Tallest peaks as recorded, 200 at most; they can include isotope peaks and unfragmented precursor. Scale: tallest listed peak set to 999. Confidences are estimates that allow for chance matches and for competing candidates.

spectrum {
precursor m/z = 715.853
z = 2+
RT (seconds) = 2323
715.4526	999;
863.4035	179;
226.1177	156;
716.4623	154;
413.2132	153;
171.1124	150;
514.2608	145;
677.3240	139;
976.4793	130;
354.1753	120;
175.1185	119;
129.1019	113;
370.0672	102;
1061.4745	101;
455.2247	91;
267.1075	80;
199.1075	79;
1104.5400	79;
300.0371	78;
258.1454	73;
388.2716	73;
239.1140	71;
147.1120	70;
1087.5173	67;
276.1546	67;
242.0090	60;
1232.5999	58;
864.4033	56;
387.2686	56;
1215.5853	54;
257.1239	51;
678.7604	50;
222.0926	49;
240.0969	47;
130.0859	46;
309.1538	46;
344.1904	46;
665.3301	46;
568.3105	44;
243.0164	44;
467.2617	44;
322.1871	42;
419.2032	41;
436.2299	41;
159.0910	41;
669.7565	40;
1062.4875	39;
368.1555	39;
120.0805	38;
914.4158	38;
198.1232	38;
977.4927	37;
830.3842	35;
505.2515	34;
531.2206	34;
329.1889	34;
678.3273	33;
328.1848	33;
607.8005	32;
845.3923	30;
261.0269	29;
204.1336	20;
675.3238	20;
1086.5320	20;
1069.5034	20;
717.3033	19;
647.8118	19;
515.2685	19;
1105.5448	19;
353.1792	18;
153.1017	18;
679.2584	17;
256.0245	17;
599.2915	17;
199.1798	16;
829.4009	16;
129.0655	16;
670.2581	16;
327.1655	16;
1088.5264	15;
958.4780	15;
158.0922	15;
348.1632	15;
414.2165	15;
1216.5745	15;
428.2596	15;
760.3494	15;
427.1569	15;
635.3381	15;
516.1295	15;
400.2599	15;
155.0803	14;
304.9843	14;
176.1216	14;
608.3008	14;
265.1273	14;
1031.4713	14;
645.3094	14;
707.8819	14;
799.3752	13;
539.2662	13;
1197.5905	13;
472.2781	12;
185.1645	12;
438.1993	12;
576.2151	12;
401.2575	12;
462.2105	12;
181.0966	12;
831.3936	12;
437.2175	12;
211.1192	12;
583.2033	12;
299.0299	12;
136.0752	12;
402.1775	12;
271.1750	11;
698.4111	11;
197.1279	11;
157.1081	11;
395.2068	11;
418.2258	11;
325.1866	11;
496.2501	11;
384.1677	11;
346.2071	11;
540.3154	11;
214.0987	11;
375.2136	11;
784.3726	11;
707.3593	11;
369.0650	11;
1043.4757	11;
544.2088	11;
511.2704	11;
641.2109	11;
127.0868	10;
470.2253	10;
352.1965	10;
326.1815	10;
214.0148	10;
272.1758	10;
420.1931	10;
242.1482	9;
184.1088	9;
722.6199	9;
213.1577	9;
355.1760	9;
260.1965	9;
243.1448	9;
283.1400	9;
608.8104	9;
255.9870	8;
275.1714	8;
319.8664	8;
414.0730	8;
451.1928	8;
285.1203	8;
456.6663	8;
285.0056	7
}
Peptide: TPQQLWYTHEK
Estimated probability: 99%
Mods: none
Molecular formula: C66H95N17O19
Explained intensity: 46%
From protein: Nucleolar transcription factor 1 (Ubtf, P25976)
Taxon: Mus musculus
Observed mass: 1429.691 Da
Identified fragments:
y(1)-H2O 129.10
y(1)-NH3 130.09
Y immonium 136.08
y(1) 147.11
W immonium 159.09
a(2) 171.11
b(2)-H2O 181.10
int(PQ-CO) 198.12
b(2) 199.11
int(TH-CO) 211.12
int(PQ) 226.12
int(TH) 239.11
int(QL) 242.15
int(QQ) 257.12
y(2)-H2O 258.15
int(HE) 267.11
y(2) 276.15
b(3)-H2O 309.15
b(3) 327.17
int(PQQ) 354.18
int(PQQ) 13C 355.18
int(THE) 368.16
int(YTH-H2O) 384.17
y(3)-H2O 395.21
int(YTH) 402.18
y(3) 413.21
y(3) 13C 414.22
b(4)-H2O 437.22
b(4)-NH3 438.20
int(WYT) 451.19
b(4) 455.22
int(PQQL) 467.26
y(4)-H2O 496.25
y(4) 514.26
y(4) 13C 515.27
int(YTHE) 531.22
a(5) 540.32
b(5) 568.31
y(9)-H2O++ 607.80
y(9)-H2O++ 13C 608.30
y(10)++ 665.33
y(5) 677.32
y(5) 13C 678.33
y(6)-H2O 845.39
y(6) 863.40
y(6) 13C 864.40
y(7)-H2O 958.48
y(7) 976.48
y(8)-H2O 1086.53
y(8)-NH3 1087.52
y(8)-NH3 13C 1088.53
y(8) 1104.54
y(8) 13C 1105.54
y(9)-NH3 1215.59
y(9) 1232.60

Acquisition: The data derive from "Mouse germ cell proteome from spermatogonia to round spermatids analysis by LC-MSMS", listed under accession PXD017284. The sample derives from Mus musculus. Experimental condition: material: male germ cells; fraction: fraction 3. Digestion: trypsin. Which instrument and fragmentation? Q Exactive HF and HCD.